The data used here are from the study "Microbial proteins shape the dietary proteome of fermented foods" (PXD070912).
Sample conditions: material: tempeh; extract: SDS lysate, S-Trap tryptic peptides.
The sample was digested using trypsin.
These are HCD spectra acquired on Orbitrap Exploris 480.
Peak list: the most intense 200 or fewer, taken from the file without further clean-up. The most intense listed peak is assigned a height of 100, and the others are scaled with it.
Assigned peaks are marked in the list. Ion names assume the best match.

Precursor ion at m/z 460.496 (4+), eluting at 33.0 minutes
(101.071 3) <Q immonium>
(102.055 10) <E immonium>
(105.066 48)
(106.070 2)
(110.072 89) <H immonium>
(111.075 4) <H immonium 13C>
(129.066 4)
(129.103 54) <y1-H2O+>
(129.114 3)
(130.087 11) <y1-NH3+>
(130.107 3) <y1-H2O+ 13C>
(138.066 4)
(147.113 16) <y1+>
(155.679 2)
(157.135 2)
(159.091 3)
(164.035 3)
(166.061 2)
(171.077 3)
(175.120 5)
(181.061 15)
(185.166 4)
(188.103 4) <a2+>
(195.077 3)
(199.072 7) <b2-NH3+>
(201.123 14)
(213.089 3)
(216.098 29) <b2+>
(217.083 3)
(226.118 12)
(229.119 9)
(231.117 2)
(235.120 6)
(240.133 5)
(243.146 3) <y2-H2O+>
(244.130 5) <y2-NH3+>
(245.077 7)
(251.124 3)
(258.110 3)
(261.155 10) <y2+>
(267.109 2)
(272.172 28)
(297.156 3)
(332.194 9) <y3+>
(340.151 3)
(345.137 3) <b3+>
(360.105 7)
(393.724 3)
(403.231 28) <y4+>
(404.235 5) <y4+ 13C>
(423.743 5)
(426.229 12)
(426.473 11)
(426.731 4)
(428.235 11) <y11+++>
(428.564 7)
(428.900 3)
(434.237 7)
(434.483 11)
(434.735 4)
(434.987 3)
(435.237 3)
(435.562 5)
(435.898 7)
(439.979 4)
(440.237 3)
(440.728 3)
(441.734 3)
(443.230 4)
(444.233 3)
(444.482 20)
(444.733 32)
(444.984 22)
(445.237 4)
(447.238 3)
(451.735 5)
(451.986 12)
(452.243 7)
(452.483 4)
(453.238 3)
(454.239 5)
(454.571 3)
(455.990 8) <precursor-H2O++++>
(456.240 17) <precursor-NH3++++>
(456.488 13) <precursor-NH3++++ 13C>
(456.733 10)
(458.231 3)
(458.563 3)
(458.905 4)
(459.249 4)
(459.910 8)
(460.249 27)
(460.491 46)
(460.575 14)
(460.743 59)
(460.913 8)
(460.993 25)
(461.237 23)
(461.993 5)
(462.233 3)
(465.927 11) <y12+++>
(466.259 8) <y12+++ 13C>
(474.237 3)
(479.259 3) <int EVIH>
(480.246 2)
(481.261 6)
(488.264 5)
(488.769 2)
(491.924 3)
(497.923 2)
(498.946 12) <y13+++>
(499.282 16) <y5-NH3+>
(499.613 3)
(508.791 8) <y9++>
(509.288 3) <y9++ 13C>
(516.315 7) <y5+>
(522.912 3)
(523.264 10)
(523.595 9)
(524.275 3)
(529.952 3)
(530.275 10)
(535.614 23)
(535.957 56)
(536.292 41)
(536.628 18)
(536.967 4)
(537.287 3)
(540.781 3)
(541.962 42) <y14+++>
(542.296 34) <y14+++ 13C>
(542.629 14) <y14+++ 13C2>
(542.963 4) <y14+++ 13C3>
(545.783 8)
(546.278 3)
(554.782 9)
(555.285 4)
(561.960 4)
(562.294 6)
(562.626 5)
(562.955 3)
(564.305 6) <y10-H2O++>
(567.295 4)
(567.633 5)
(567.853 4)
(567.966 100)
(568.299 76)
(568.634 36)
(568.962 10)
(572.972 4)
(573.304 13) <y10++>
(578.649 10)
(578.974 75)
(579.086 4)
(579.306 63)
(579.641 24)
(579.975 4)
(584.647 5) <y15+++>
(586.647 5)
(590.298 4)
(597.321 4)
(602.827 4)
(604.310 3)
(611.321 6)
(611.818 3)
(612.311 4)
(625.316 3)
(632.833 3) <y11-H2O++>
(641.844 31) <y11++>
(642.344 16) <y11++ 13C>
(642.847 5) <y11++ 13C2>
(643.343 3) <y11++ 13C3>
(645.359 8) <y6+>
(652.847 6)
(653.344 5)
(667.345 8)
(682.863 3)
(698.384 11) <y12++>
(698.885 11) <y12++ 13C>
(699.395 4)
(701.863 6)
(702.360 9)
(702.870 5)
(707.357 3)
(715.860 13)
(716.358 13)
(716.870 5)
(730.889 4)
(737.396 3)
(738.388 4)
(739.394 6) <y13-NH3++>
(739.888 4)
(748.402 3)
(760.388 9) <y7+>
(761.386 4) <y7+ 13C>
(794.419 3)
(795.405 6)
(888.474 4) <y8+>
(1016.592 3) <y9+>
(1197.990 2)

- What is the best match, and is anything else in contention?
  SQEVIHEKKDEIAANK - 99%

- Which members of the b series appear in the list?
  b2 and b3.